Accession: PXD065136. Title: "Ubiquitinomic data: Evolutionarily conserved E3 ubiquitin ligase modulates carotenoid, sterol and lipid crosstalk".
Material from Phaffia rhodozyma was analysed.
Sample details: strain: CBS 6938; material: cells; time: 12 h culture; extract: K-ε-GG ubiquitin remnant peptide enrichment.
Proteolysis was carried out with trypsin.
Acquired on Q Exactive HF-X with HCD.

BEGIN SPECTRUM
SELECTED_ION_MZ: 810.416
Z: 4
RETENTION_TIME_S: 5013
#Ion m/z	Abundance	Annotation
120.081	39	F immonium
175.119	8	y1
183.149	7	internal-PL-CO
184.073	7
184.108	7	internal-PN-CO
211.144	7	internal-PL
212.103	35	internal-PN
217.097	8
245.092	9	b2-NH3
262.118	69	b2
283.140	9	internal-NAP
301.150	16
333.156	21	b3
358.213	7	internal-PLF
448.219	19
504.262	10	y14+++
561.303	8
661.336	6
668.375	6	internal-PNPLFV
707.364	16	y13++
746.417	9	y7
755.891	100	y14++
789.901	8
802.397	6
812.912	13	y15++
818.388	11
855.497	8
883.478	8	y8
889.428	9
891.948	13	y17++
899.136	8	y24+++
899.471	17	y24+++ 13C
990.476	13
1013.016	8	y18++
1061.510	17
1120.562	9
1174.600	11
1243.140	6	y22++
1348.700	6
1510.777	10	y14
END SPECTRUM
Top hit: FNAPNPLFVDVK(gg)SANPPVGNYHGNIISSR (90%)
Intensity explained: 73%
Cleavages seen: 12 of 28
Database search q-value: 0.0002
Taxon: Phaffia rhodozyma
Measured neutral mass: 3237.635 Da
Residues the ladder does not order: F1-N2, P4-N5, P6-L7, F8-V11, S13-A14, P17-Y21, G23-S28